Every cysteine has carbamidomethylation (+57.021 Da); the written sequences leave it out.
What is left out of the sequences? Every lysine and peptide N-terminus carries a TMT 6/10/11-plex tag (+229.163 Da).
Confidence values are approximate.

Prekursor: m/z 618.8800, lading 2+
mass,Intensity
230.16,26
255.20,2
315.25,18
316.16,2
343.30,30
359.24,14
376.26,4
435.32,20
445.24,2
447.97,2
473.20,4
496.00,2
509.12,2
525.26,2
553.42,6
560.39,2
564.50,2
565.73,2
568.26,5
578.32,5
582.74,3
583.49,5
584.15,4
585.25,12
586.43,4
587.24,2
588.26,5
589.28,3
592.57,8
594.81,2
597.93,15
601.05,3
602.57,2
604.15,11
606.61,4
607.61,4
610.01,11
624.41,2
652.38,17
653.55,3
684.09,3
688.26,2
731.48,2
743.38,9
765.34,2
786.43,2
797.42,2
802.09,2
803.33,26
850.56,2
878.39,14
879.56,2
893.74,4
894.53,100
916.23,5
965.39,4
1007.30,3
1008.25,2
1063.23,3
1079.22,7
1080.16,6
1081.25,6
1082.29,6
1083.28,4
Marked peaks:
359.24  y3
585.25  y5
894.53  y8
343.30  b1
553.42  b3
652.38  b4
255.20  y2-NH3
568.26  y5-NH3
731.48  b5-H2O
315.25  a1
850.56  a6
610.01  precursor-H2O++
586.43  y5 isotope
653.55  b4 isotope
Candidate sequences:
  LPLVPESPR - 99%
Modifications: only the fixed ones | Formula: C54[13C]4H98N13[15N]O15 | Monoisotopic mass: 1235.7441 Da | Error: +1.1 ppm | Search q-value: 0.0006 | From protein: Zinc finger C3HC-type protein 1 (ZC3HC1, Q86WB0) | Residues: 315-323 | Taxon: Homo sapiens | Measured neutral mass: 1235.745 Da | Residues the ladder does not order: P2-L3, P5-E6, S7-R9

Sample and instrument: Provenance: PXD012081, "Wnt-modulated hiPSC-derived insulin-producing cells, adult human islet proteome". The sample comes from Homo sapiens. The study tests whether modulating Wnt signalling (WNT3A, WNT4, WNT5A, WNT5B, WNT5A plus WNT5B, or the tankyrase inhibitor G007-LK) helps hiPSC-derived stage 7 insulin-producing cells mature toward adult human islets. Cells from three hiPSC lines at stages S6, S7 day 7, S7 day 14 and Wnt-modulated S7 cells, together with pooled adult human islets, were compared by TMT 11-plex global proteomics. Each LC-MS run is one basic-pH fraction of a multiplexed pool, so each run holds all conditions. Conditions of this sample: run type: fraction series; material: hiPSC-derived pancreatic endocrine cells and adult pancreatic islets (mixed in TMT pool); extract: basic pH reversed-phase peptide fraction. Peptides were generated by digestion with trypsin. Spectra were recorded on Orbitrap Fusion using CID fragmentation. Expect fragment mass errors of up to 0.5 m/z.